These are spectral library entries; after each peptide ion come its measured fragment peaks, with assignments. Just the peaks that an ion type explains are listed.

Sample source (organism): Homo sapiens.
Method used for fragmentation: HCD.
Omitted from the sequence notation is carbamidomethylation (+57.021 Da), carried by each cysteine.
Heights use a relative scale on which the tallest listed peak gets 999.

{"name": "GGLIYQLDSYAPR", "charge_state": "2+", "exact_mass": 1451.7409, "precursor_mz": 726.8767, "mz_values": [1225.6095, 1112.5344, 949.4704, 932.4498, 821.4138, 708.3279, 593.3032, 343.2066, 341.2175, 313.2227, 292.1288, 284.1967, 272.1709, 255.1440, 242.1496, 228.1336, 200.1390, 175.1187, 136.0753, 101.0708], "intensity_values": [91, 991, 585, 129, 552, 440, 564, 175, 172, 235, 192, 96, 342, 161, 242, 999, 111, 229, 396, 123], "label": ["y10", "y9", "y8", "y8-NH3", "y7", "y6", "y5", "y3", "b4", "a4", "internal YQ", "internal GLI", "y2", "y2-NH3", "internal QL", "b3", "a3", "y1", "immonium Y", "immonium Q"]}
Probability: 99%

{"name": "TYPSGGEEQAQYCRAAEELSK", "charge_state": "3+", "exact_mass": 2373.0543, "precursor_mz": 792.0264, "mz_values": [1055.4807, 1046.9601, 1006.9512, 998.4415, 963.4397, 934.9161, 841.8911, 777.3723, 713.3493, 703.9897, 677.8279, 265.1185, 237.1238, 234.1448, 185.0926, 157.0973, 147.1131, 136.0756, 130.0865, 129.1026, 102.0556], "intensity_values": [623, 26, 381, 29, 281, 26, 35, 24, 33, 999, 26, 142, 644, 35, 123, 64, 102, 146, 32, 245, 25], "label": ["y19++", "y19-NH3++", "y18++", "y18-NH3++", "y17++", "y16++", "y14++", "y13++", "y12++", "y19+++", "y11++", "b2", "a2", "y2", "internal PS", "internal PS-CO", "y1", "immonium Y", "y1-NH3", "y1-H2O", "immonium E"]}
Probability: 99%

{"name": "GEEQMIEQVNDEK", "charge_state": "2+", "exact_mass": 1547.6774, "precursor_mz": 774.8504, "mz_values": [1216.5500, 1105.5199, 974.4813, 861.3979, 843.3822, 732.3582, 715.3297, 714.3483, 608.2919, 604.2955, 575.2184, 558.1940, 505.2273, 444.1732, 391.1835, 389.1491, 371.1396, 316.1141, 298.1054, 276.1567, 258.1455, 258.1098, 240.0987, 187.0721, 159.0767, 147.1133], "intensity_values": [85, 624, 825, 999, 155, 325, 85, 73, 142, 338, 257, 71, 545, 149, 153, 72, 220, 277, 74, 236, 190, 374, 358, 563, 246, 67], "label": ["y10-NH3", "y9", "y8", "y7", "y7-H2O", "y6", "y6-NH3", "y6-H2O", "y10-H2O++", "y5", "b5", "b5-NH3", "y4", "b4", "y3", "internal EQM", "internal EQM-H2O", "b3", "b3-H2O", "y2", "y2-H2O", "internal EQ", "internal EQ-H2O", "b2", "a2", "y1"]}
Probability: 99%

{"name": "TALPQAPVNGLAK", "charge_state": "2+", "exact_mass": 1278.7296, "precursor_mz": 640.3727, "mz_values": [994.5662, 977.5367, 897.5157, 880.4936, 769.4545, 698.4185, 554.3291, 552.3153, 502.2987, 497.7867, 493.2713, 489.2729, 481.2764, 349.7124, 297.1552, 286.1758, 226.1182, 218.1513, 198.1239, 173.0918, 147.1124, 145.0970, 129.1018], "intensity_values": [642, 26, 118, 80, 461, 460, 99, 29, 43, 999, 25, 135, 35, 33, 220, 80, 317, 47, 58, 350, 38, 91, 34], "label": ["y10", "y10-NH3", "y9", "y9-NH3", "y8", "y7", "y11++", "internal PVNGLA", "y5", "y10++", "b5-H2O", "y10-NH3++", "internal PVNGL", "y7++", "internal PQA", "b3", "internal PQ", "y2", "internal PQ-CO", "b2", "y1", "a2", "y1-H2O"]}
Probability: 99%